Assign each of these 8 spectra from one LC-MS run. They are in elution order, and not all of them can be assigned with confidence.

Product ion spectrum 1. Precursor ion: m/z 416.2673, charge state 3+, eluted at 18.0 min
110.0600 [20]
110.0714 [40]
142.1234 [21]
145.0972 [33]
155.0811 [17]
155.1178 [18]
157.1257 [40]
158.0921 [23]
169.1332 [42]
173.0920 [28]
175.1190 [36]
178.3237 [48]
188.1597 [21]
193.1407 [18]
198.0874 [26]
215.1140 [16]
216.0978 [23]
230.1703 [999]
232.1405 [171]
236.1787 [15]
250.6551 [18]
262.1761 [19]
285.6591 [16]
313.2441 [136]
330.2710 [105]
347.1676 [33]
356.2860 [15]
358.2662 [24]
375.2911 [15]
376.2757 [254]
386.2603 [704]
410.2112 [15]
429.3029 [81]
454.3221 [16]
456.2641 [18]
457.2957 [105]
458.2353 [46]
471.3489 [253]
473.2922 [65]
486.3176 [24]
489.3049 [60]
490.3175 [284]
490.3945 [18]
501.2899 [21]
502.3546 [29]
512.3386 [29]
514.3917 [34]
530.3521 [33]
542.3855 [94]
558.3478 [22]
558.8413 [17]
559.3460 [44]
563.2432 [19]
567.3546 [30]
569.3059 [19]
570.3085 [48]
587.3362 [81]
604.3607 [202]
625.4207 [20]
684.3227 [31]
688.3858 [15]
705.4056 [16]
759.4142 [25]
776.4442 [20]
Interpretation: IK[TMT6plex]ATNNK[TMT6plex]
Chance of being right: 99%
From protein: Thioredoxin reductase 1, cytoplasmic (TXNRD1, Q16881) | Species: Homo sapiens
Fragment ions: cleaved tag = 230.1703, b2²⁺ = 236.1787, y1-H2O = 358.2662, y1 = 376.2757, b2-NH3 = 454.3221, b2 = 471.3489, y2-NH3 = 473.2922, y2 = 490.3175, K[TMT6plex]AT-H2O internal = 512.3386, a3 = 514.3917, K[TMT6plex]AT internal = 530.3521, b3 = 542.3855, y6-H2O²⁺ = 558.3478, y6-NH3²⁺ = 558.8413, y6²⁺ = 567.3546, y3-NH3 = 587.3362, y3 = 604.3607, b4-H2O = 625.4207, y4-NH3 = 688.3858, y4 = 705.4056, y5-NH3 = 759.4142, y5 = 776.4442

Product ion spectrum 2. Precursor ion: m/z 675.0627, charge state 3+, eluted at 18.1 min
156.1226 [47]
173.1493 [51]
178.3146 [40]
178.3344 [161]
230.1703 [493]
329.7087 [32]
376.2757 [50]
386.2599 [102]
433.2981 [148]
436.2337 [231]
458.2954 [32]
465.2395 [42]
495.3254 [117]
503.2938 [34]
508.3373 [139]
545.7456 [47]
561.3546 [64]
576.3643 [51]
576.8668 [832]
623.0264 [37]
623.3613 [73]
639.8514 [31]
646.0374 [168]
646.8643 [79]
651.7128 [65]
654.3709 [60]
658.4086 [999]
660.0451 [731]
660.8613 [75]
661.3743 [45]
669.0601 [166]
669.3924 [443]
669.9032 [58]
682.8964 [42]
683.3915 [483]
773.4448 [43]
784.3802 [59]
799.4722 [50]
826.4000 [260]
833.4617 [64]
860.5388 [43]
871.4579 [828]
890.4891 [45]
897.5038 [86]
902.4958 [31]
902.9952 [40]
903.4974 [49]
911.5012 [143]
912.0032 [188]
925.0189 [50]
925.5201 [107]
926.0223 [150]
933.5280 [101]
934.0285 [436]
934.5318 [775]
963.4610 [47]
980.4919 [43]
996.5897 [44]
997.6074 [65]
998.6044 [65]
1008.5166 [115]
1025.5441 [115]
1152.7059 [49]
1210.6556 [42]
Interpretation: [TMT6plex]-GGR[Dimethyl]GGGGDHK[TMT6plex]PQGK[TMT6plex]
Chance of being right: 35%
Competing matches: anything else (65%)
Fragment ions: cleaved tag = 230.1703, y4²⁺ = 329.7087, y1 = 376.2757, y2 = 433.2981, b8²⁺ = 436.2337, HK[TMT6plex] internal = 495.3254, y5²⁺ = 508.3373, y3 = 561.3546, y6²⁺ = 576.8668, y8-NH3²⁺ = 654.3709, y4 = 658.4086, p-H2O³⁺ = 669.0601, p-NH3³⁺ = 669.3924, b10²⁺ = 683.3915, b8 = 871.4579, b9 = 1008.5166

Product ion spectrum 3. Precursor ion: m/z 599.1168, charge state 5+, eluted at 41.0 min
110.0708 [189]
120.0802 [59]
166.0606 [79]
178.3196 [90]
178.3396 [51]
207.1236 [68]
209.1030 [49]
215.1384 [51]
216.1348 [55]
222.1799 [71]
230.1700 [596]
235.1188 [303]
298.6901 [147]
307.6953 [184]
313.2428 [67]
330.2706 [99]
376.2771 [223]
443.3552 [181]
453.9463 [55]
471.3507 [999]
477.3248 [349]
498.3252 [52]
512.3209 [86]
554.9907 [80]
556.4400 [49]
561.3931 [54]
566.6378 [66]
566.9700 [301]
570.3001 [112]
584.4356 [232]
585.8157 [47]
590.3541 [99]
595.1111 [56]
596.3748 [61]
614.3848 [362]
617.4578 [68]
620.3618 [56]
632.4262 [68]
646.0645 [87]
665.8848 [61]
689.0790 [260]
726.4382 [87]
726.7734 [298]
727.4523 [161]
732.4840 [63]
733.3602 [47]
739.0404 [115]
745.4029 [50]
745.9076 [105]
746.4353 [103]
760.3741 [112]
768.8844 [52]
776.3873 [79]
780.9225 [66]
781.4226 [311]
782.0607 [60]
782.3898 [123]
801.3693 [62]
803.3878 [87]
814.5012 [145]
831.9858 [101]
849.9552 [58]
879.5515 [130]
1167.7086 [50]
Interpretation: K[TMT6plex]LLEGEESRLESGM[Oxidation]QNMSIHTK[TMT6plex]
Chance of being right: 45%
Competing matches: K[TMT6plex]LLEGEESRLESGMQNM[Oxidation]SIHTK[TMT6plex] (40%); anything else (15%)
From protein: Keratin, type II cytoskeletal 8 (KRT8, P05787) | Species: Homo sapiens
Fragment ions for the leading candidate: Imm-H = 110.0708, cleaved tag = 230.1700, y3-H2O²⁺ = 298.6901, y3²⁺ = 307.6953, a1 = 330.2706, y1 = 376.2771, a2 = 443.3552, b2 = 471.3507, y2 = 477.3248, a3 = 556.4400, b3 = 584.4356, y8-NH3²⁺ = 585.8157, y3-H2O = 596.3748, y3 = 614.3848, y18³⁺ = 760.3741, y19³⁺ = 803.3878, y5 = 814.5012

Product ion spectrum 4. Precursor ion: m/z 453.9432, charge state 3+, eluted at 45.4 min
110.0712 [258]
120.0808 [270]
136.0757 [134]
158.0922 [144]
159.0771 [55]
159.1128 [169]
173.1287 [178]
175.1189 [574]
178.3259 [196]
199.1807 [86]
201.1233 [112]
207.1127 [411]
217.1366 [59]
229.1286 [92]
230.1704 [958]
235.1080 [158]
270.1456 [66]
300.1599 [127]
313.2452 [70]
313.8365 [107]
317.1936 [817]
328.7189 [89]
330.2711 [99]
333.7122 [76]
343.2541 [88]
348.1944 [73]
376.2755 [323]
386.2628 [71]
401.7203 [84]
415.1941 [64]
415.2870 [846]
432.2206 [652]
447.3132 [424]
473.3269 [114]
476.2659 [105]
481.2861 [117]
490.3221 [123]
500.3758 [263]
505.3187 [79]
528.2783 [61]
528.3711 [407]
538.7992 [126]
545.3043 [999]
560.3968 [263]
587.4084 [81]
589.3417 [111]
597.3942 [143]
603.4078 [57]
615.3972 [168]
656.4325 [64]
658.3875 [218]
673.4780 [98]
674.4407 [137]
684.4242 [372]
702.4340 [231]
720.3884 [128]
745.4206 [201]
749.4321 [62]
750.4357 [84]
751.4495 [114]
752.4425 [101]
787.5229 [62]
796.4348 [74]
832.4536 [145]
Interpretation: K[TMT6plex]GLSSILDAAR
Chance of being right: 98%
From protein: Rho guanine nucleotide exchange factor 1 (ARHGEF1, Q92888) | Species: Homo sapiens
Fragment ions: y1-NH3 = 158.0922, LS-CO internal = 173.1287, y1 = 175.1189, LS internal = 201.1233, y2-NH3 = 229.1286, cleaved tag = 230.1704, y3 = 317.1936, a1 = 330.2711, y4-NH3 = 415.1941, b2 = 415.2870, y4 = 432.2206, a3 = 500.3758, y5-NH3 = 528.2783, b3 = 528.3711, y5 = 545.3043, a4 = 587.4084, b4-H2O = 597.3942, b4 = 615.3972, y6 = 658.3875, a5 = 674.4407, b5-H2O = 684.4242, b5 = 702.4340, y7 = 745.4206, y8 = 832.4536

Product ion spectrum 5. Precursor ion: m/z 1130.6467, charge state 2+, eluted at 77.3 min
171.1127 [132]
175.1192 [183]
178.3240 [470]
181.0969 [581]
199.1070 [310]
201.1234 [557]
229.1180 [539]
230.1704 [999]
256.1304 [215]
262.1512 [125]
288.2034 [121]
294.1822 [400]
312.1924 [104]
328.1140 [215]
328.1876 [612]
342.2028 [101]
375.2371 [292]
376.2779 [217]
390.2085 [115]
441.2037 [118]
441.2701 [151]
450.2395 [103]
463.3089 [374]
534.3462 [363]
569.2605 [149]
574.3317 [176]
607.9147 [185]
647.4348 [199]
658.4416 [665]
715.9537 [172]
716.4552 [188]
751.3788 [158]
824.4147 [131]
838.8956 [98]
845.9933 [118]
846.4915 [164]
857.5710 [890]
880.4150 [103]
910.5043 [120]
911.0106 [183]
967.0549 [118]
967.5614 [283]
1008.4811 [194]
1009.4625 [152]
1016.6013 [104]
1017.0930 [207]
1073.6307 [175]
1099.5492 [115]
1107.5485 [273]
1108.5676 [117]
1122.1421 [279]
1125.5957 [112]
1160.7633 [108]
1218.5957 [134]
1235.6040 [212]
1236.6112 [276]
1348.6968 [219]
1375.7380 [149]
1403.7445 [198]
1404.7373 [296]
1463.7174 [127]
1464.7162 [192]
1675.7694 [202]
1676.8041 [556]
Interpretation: DIVIEMEDTK[TMT6plex]PLLASK[TMT6plex]
Chance of being right: 99%
From protein: Myoferlin (MYOF, Q9NZM1) | Species: Homo sapiens
Fragment ions: a2 = 201.1234, b2 = 229.1180, cleaved tag = 230.1704, b3 = 328.1876, VIE internal = 342.2028, y1 = 376.2779, b4 = 441.2701, y2 = 463.3089, y3 = 534.3462, y4 = 647.4348, y8²⁺ = 658.4416, y9²⁺ = 715.9537, y9²⁺ M+1 = 716.4552, y11²⁺ = 845.9933, y11²⁺ M+1 = 846.4915, y6 = 857.5710, y12²⁺ = 910.5043, y12²⁺ M+1 = 911.0106, y13²⁺ = 967.0549, y14²⁺ = 1016.6013, p-NH3²⁺ = 1122.1421, a10 = 1375.7380, b10 = 1403.7445, b10 M+1 = 1404.7373

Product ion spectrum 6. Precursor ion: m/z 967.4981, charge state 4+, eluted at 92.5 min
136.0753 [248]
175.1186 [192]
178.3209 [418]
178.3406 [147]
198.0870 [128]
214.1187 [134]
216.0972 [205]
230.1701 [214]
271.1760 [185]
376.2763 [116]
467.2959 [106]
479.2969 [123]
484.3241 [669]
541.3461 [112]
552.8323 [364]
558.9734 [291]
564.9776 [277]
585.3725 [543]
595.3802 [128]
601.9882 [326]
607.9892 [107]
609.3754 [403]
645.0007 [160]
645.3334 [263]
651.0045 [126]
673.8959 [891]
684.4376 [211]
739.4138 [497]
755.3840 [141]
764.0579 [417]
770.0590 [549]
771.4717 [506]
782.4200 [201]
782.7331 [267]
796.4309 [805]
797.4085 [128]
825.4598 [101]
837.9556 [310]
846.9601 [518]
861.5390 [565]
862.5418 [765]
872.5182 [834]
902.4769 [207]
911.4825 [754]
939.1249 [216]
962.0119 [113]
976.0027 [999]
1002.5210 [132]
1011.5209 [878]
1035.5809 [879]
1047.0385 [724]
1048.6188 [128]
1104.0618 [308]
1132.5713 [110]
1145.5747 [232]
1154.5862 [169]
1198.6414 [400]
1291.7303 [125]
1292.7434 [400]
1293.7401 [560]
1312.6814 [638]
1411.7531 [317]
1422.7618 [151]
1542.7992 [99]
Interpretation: [TMT6plex]-GK[TMT6plex]NQAFIEMNTEEAANTM[Oxidation]VNYYTSVTPVLR via the M+1 peak
Chance of being right: 90%
From protein: Polypyrimidine tract-binding protein 1 (PTBP1, P26599) | Species: Homo sapiens
Fragment ions: Imm-Y = 136.0753, y1 = 175.1186, NT-H2O internal = 198.0870, VN internal = 214.1187, NT internal = 216.0972, cleaved tag = 230.1701, y2-NH3 = 271.1760, y4-NH3 = 467.2959, b5²⁺ = 479.2969, y4 = 484.3241, b6²⁺ = 552.8323, y5 = 585.3725, b7²⁺ = 609.3754, b8²⁺ = 673.8959, y6 = 684.4376, b9²⁺ = 739.4138, y7 = 771.4717, b10²⁺ = 796.4309, b11-H2O²⁺ = 837.9556, b11²⁺ = 846.9601, y8 = 872.5182, b12-H2O²⁺ = 902.4769, b12²⁺ = 911.4825, b13²⁺ = 976.0027, b14-H2O²⁺ = 1002.5210, b14²⁺ = 1011.5209, y9 = 1035.5809, b15²⁺ = 1047.0385, b16²⁺ = 1104.0618, b17-H2O²⁺ = 1145.5747, b17²⁺ = 1154.5862, y10 = 1198.6414, y11 = 1312.6814, y12 = 1411.7531

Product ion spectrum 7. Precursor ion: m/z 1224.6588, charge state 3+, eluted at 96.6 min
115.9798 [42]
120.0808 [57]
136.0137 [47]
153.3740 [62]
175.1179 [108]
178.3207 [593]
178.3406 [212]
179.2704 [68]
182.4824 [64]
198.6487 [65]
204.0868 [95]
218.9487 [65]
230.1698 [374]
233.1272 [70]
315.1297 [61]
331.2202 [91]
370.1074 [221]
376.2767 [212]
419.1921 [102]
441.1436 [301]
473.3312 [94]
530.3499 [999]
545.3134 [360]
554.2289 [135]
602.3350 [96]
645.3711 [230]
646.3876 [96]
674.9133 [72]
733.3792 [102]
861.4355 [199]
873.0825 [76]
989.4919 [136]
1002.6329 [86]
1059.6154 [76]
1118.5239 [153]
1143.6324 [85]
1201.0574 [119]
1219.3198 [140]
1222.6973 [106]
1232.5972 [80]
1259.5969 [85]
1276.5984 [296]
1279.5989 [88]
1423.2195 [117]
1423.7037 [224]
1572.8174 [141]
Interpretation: [TMT6plex]-TVDGMQQEGTPYTGILYAGIMLTK[TMT6plex]N[Deamidated]GPK[TMT6plex]
Chance of being right: 90%
From protein: Trifunctional purine biosynthetic protein adenosine-3 (GART, P22102) | Species: Homo sapiens
Fragment ions: cleaved tag = 230.1698, QEG internal = 315.1297, b1 = 331.2202, y1 = 376.2767, GTPY internal = 419.1921, y2 = 473.3312, y3 = 530.3499, b3 = 545.3134, b4 = 602.3350, y4 = 645.3711, b5 = 733.3792, b6 = 861.4355, b7 = 989.4919, y5 = 1002.6329, y16-H2O²⁺ = 1059.6154, b8 = 1118.5239, b10-NH3 = 1259.5969, b10 = 1276.5984

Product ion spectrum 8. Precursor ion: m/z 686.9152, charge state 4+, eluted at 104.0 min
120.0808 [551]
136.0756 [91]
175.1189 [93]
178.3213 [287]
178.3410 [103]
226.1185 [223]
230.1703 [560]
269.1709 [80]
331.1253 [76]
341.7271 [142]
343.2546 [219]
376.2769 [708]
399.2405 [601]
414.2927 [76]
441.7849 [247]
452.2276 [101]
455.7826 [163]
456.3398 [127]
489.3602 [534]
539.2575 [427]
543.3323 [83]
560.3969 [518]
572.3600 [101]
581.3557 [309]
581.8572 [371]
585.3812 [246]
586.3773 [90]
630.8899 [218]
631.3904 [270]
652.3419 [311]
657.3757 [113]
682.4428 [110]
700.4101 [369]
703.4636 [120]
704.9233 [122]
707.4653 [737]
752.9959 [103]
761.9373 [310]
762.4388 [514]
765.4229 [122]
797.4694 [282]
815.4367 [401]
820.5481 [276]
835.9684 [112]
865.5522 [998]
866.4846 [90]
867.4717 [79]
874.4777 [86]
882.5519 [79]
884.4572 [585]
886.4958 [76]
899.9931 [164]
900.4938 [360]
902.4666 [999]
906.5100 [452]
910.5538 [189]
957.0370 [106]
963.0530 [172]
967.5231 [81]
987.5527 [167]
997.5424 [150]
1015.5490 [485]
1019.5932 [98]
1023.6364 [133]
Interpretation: [TMT6plex]-ILEDN[Deamidated]SIPQVK[TMT6plex]DIIFAIK[TMT6plex]
Chance of being right: 99%
From protein: Pyruvate dehydrogenase E1 component subunit beta, mitochondrial (PDHB, P11177) | Species: Homo sapiens
Fragment ions: Imm-F = 120.0808, PQ internal = 226.1185, cleaved tag = 230.1703, b1 = 343.2546, y1 = 376.2769, b2 = 456.3398, y2 = 489.3602, y3 = 560.3969, VK[TMT6plex]D internal = 572.3600, b3 = 585.3812, K[TMT6plex]DI internal = 586.3773, PQVK[TMT6plex] internal = 682.4428, b4 = 700.4101, y8²⁺ = 703.4636, y4 = 707.4653, y9²⁺ = 752.9959, PQVK[TMT6plex]D internal = 797.4694, b5 = 815.4367, y5 = 820.5481, y11²⁺ = 865.5522, a6 = 874.4777, b6-H2O = 884.4572, b6 = 902.4666, b12²⁺ = 906.5100, PQVK[TMT6plex]DI internal = 910.5538, b13²⁺ = 963.0530, a7 = 987.5527, b7-H2O = 997.5424, b7 = 1015.5490, b14²⁺ = 1019.5932

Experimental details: The sample is from Homo sapiens. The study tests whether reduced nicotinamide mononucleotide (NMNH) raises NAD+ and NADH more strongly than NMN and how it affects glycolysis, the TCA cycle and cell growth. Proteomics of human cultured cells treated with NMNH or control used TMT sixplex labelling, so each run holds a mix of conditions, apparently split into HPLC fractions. Proteins were digested with trypsin. These are HCD spectra acquired on Orbitrap Fusion Lumos.